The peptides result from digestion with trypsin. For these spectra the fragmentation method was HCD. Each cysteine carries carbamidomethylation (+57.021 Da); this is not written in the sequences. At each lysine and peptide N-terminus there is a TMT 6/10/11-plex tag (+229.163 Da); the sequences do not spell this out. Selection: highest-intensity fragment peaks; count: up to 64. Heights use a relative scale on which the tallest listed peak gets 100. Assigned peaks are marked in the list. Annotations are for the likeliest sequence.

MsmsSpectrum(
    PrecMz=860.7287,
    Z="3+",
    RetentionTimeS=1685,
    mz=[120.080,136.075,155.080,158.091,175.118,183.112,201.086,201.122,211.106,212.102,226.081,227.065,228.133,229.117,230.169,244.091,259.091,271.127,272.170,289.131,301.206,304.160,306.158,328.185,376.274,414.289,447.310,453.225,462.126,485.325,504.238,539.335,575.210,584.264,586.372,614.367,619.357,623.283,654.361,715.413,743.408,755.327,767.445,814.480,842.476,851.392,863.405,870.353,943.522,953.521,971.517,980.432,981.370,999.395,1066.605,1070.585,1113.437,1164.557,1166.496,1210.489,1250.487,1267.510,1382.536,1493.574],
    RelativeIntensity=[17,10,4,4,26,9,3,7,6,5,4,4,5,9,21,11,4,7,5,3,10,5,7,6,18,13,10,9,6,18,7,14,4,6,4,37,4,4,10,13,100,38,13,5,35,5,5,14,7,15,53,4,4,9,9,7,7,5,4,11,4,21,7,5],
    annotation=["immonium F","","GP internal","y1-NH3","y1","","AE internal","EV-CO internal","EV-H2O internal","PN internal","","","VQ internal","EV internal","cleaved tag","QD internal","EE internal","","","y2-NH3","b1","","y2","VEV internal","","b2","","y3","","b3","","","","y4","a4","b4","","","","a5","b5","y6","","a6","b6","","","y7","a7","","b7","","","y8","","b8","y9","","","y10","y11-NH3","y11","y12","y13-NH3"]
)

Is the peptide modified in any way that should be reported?
None to report.

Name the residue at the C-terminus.
That is arginine (R).

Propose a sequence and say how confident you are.
ALAEEVEVQDGPNEDGNMFMR [0.99]